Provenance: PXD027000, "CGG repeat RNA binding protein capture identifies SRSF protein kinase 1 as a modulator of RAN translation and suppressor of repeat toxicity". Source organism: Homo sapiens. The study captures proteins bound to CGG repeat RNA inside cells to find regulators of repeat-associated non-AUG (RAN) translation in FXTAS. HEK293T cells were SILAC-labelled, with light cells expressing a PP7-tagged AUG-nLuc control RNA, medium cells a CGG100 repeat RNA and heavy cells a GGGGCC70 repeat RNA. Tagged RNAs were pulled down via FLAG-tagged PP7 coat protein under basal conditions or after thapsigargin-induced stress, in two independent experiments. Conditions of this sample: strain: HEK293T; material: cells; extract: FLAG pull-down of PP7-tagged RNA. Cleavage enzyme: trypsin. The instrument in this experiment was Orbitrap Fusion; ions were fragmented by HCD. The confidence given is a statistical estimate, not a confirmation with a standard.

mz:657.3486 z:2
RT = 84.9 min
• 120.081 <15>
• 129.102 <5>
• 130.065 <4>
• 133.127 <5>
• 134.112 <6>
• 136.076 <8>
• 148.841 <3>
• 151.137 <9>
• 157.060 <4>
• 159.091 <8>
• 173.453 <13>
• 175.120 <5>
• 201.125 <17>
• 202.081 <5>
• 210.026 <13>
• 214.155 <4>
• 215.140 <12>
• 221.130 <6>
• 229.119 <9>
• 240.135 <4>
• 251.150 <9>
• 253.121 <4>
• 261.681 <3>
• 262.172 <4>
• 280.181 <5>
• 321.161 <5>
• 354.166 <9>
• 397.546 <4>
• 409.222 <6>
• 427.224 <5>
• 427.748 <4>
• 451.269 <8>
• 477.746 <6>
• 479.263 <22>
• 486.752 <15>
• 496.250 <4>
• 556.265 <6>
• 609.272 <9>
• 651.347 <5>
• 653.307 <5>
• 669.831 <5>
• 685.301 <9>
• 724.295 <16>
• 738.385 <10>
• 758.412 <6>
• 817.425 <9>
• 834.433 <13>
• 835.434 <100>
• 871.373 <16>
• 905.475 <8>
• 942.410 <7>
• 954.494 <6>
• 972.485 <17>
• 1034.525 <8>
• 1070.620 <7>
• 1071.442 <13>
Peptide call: DLLHPSLEEEK[Label:2H(4)]
Match confidence: near certain, 99%
Chemical formula: C57H88[2H]4N14O21
Mass error: +1.1 ppm
Share of listed intensity explained: 56%
Backbone bonds with an ion: 8 of 10
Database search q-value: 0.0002
Order taken from the database: D1-L2, L7-E8
Ion assignments: y1-H2O (133.127) | y1-NH3 (134.112) | y1 (151.137) | a2 (201.125) | b2 (229.119) | internal LH (251.150) | y2-H2O (262.172) | y2 (280.181) | y3 (409.222) | a4 (451.269) | y8-H2O++ (477.746) | b4 (479.263) | y8++ (486.752) | internal PSLEE (556.265) | y5 (651.347) | internal PSLEEE (685.301) | y6 (738.385) | b7-H2O (758.412) | y7-H2O (817.425) | y7 (835.434) | b8 (905.475) | y8-H2O (954.494) | y8 (972.485) | b9 (1034.525)